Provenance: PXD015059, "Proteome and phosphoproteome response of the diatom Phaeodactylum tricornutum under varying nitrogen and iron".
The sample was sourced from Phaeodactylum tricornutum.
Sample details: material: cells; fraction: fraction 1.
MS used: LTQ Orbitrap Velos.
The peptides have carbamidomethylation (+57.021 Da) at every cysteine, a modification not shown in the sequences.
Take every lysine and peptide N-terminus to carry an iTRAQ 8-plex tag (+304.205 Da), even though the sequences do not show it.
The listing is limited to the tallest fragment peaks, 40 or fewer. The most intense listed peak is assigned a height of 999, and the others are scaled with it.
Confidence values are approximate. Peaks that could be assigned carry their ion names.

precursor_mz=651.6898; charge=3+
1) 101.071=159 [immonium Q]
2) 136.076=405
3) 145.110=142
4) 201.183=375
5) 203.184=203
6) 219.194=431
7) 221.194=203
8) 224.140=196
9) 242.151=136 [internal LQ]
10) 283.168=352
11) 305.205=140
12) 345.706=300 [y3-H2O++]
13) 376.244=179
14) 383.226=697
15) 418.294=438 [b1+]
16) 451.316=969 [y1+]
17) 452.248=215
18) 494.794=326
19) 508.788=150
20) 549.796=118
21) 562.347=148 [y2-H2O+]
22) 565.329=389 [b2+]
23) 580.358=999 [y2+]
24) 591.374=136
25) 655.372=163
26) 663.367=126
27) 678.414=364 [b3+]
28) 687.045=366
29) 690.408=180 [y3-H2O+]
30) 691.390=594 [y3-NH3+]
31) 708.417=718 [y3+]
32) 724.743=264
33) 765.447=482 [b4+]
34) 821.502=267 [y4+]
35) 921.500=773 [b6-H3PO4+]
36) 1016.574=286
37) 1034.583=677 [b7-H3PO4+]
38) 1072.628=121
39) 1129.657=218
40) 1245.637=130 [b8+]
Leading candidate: IM[+15.9949]ISSS[+79.9663]LLQEK
Match confidence: medium, 65%
Other candidates: IM[+15.9949]ISS[+79.9663]SLLQEK - very low, 35%
Precursor neutral mass: 1952.048 Da